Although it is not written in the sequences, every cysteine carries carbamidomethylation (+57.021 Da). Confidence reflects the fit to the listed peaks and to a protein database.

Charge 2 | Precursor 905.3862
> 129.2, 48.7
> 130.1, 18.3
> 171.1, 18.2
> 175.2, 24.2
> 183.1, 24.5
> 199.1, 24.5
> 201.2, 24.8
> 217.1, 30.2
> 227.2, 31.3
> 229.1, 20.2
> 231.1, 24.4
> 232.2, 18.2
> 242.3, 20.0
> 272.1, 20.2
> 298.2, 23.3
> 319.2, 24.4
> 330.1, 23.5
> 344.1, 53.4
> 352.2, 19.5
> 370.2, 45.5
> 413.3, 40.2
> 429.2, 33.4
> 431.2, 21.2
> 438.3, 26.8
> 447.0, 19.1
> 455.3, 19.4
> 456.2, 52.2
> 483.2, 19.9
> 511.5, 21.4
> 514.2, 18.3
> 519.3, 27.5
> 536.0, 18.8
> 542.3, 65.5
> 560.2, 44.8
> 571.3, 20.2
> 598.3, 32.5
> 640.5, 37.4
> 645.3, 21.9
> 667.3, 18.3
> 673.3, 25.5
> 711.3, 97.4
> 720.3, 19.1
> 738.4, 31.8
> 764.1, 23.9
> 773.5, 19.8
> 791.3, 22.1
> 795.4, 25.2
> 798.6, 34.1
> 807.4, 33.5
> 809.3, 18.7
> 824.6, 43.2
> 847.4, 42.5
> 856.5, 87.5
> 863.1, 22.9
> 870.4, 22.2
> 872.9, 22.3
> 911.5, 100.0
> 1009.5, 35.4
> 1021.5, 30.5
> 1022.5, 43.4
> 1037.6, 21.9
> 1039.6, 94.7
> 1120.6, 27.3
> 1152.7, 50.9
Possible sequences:
1. DDISEIQSLAS[Phospho]DHSGR | 95%
Share of listed intensity explained: 38%
From protein: Tight junction protein 1 (TJP1, Q07157)
Location: 287-302
Protein's organism: Homo sapiens
Observed mass: 1808.758 Da
Peak identities:
ion	m/z
y1	175.2
b2	231.1
y2	232.2
y3	319.2
b3	344.1
b4	431.2
y4-H2O	438.3
y4	456.2
b5	560.2
y5	571.3
a6	645.3
b6	673.3
y7-H3PO4	711.3
y6-H2O	720.3
y6	738.4
y7-H2O	791.3
y7	809.3
precursor-H3PO4++	856.5
b8-H2O	870.4
y9-H3PO4	911.5
y9	1009.5

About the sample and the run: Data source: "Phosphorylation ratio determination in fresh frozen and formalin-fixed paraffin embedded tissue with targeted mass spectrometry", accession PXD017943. The specimen is from Homo sapiens. Recorded for this sample: material: formalin-fixed paraffin-embedded brain tissue; clinical group: glioblastoma multiforme. Instrument = Orbitrap Fusion Lumos. Fragment m/z values are accurate only to about 0.5.